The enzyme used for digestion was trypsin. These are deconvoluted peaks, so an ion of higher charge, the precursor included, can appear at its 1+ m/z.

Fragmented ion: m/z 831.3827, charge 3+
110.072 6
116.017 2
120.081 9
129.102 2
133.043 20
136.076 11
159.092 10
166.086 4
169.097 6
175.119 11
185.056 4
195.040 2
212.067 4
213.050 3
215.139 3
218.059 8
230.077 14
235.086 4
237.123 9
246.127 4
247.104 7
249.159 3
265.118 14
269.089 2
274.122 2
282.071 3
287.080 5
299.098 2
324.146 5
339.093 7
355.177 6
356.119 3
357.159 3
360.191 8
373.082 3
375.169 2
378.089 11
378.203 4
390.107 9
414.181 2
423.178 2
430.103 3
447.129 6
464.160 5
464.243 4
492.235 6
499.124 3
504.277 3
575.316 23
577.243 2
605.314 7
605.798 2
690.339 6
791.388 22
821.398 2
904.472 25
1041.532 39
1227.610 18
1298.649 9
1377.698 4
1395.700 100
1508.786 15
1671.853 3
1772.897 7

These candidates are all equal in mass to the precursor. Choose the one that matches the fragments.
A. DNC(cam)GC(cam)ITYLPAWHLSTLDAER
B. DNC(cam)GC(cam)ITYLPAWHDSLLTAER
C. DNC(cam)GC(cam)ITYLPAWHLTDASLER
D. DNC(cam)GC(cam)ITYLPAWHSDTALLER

Answer: C
Matched b and y ion counts: 13 for A, 12 for B, 16 for C and 12 for D.

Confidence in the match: 99%
Fragment annotation:
imm H: 110.07
imm C(cam): 133.04
imm Y: 136.08
imm W: 159.09
int PA: 169.10
y(1): 175.12
b(2)-H2O: 212.07
b(2)-NH3: 213.05
int IT: 215.14
int C(cam)G: 218.06
b(2): 230.08
int TY-CO: 237.12
int C(cam)I-CO: 246.13
int TY: 265.12
int C(cam)I: 274.12
int WH: 324.15
int PAW: 355.18
int C(cam)IT-H2O: 357.16
int ITY-H2O: 360.19
b(3)-NH3: 373.08
int C(cam)IT: 375.17
int C(cam)GC(cam): 378.09
int ITY: 378.20
b(3): 390.11
b(4)-NH3: 430.10
b(4): 447.13
int PAWH: 492.24
y(4): 504.28
y(5): 575.32
y(10)-NH3^2: 605.80
y(6): 690.34
y(7): 791.39
y(8): 904.47
y(9): 1041.53
y(10): 1227.61
y(11): 1298.65
y(12)-H2O: 1377.70
y(12): 1395.70
y(13): 1508.79
y(14): 1671.85
y(15): 1772.90